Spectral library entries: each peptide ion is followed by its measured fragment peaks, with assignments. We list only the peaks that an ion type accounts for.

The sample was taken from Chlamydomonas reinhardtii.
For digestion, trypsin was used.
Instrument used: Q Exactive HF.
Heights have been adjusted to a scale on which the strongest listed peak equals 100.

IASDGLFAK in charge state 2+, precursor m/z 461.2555
120.081 17 Imm-F
129.102 18 y1-H2O
130.086 8 y1-NH3
147.113 15 y1
286.141 6 internal-DGL
365.220 21 y3
369.200 9 y7^2
373.170 14 internal-SDGL
416.215 11 a5
444.212 14 b5
535.324 28 y5
650.351 29 y6
737.383 100 y7
808.424 84 y8
Chance of being right: 99%

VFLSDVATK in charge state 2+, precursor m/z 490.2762
120.081 16 Imm-F
129.102 17 y1-H2O
130.086 3 y1-NH3
147.113 9 y1
201.123 13 y4-NH3^2
219.149 27 a2
247.145 12 b2
248.162 9 y2
302.134 3 internal-SDV
316.150 6 internal-LSD
319.198 10 y3
373.174 6 internal-SDVA
418.266 10 y4
620.322 53 y6
733.407 100 y7
880.472 46 y8
Chance of being right: 99%